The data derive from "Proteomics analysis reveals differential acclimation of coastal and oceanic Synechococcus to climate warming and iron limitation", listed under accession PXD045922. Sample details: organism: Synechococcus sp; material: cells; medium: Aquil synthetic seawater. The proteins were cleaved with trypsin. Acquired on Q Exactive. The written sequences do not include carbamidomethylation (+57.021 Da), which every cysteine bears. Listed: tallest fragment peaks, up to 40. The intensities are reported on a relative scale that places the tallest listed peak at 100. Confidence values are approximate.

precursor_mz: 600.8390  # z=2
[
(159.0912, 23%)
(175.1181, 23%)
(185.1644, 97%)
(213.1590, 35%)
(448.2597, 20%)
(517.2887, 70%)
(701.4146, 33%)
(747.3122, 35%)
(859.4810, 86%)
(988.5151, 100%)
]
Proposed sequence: VLESAALGWVR (prob. 99%)
PTMs: none
Elemental formula: C55H89N15O15
Share of listed intensity explained: 89%
Measured neutral mass: 1199.663 Da
Annotated peaks: y1+ = 175.1181 | y4+ = 517.2887 | y6+ = 701.4146 | y8+ = 859.4810 | y9+ = 988.5151 | b2+ = 213.1590 | a2+ = 185.1644 | Imm-W = 159.0912